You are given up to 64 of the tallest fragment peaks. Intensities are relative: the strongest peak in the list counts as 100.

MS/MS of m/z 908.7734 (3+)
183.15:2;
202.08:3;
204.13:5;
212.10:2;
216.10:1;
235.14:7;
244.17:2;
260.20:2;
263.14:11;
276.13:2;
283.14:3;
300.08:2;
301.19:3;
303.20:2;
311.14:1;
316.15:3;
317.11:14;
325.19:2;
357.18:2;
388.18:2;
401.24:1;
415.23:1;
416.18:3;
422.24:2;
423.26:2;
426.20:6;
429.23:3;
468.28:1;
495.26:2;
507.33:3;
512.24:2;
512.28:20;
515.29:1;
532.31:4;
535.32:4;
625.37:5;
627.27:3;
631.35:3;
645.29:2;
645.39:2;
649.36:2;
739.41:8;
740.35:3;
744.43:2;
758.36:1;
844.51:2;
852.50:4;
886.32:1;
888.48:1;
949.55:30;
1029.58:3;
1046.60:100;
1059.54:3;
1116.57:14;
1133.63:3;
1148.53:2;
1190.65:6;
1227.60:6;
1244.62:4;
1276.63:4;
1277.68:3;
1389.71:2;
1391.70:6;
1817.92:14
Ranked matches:
#1 SNDVQTIGNTSNTDSGSPPLNLPNGPK (very high, 99%)
Modifications: none
Chemical formula: C112H182N34O45
Intensity explained: 65%
Bonds covered: 17 of 26
From protein: Nuclear polyadenylated RNA-binding protein 4 (HRP1, Q99383)
Protein positions: 446-472
Protein's organism: Saccharomyces cerevisiae
Order not fixed by the main ion series: S1-N2, Q5-T6, G8-D14, P26-K27
Peak identities: 1046.60 [y10], 949.55 [y9], 512.28 [y5], 317.11 [b3], 739.41 [y7], 1190.65 [y12], 625.37 [y6], 852.50 [y8], 535.32 [int(PPLNL)], 416.18 [b4], 1277.68 [y13], 740.35 [b7-H2O], 1133.63 [y11], 301.19 [y3], 1029.58 [y10-NH3], 202.08 [b2], 627.27 [b6-H2O], 422.24 [int(PPLN)], 212.10 [int(PN)], 495.26 [y5-NH3], 325.19 [int(PLN)], 388.18 [a4], 300.08 [b3-NH3], 645.29 [b6], 244.17 [y2], 758.36 [b7], 415.23 [y4], 216.10 [int(NT)], 515.29 [y10-NH3 2+]

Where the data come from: Taxonomy: Saccharomyces cerevisiae. Protease used: trypsin. For these measurements the instrument was Orbitrap Fusion Lumos. The software merged each recognised isotope cluster into one peak at charge 1.